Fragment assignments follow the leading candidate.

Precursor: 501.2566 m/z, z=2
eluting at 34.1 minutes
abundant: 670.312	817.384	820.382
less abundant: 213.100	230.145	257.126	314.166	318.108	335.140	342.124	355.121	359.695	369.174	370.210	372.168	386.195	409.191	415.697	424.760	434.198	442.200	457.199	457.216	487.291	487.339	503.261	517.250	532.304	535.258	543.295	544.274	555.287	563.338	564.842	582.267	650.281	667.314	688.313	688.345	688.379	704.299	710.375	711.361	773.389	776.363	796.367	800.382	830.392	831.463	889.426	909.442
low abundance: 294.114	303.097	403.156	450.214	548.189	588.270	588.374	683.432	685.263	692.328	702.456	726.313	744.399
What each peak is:
y2 213.100
y5 442.200
y6 555.287
y7 670.312
y8 817.384
y8++ 409.191
Top candidate: LAFDIASAGH 99%
Modified residues: none
Formula: C45H68N12O14
Precursor mass error: +0.9 ppm
Bond coverage: 5 of 9
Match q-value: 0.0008
Taxon: Caulobacter vibrioides
Precursor neutral mass: 1000.499 Da

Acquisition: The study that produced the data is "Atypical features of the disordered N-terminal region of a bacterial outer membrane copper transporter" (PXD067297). Species of origin: Caulobacter vibrioides NA1000. Digestion was done with trypsin. These spectra were measured on timsTOF Pro.